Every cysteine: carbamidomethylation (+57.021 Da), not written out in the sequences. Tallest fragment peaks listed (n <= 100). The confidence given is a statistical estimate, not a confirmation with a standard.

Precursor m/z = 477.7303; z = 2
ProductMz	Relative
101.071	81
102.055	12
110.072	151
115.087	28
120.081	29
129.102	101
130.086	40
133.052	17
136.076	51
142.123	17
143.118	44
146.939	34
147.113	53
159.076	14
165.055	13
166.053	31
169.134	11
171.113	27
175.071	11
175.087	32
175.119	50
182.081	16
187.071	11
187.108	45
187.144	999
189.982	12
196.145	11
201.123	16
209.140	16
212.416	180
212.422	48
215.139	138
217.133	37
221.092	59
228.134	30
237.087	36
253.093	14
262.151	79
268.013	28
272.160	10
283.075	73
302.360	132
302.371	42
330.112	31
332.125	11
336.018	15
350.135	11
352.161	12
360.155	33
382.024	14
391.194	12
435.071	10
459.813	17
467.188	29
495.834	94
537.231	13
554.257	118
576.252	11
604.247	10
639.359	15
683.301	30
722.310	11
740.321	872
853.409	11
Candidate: TIGEYESR
Reliability: 99%
Molecular formula: C40H63N11O16 | Calculated monoisotopic mass: 953.4454 Da | Precursor error: +0.7 ppm | Backbone bonds with an ion: 7 of 7 | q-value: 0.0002 | Peptide ends: one end was not made by the enzyme | Order taken from the database: none
Labelled peaks:
102.055 immonium E
136.076 immonium Y
143.118 int IG-28
159.076 int GE-28
171.113 int IG
175.119 y1
187.071 int GE
187.144 a2
215.139 b2
262.151 y2
272.160 b3
332.125 int GEY-18
350.135 int GEY
391.194 y3
537.231 y4-17
554.257 y4
683.301 y5
722.310 y6-18
740.321 y6
853.409 y7

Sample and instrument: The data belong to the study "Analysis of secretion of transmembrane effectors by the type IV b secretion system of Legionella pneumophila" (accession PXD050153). Origin (species): Legionella pneumophila. The protease here was trypsin. Fragment spectra were generated by HCD and measured on Q Exactive.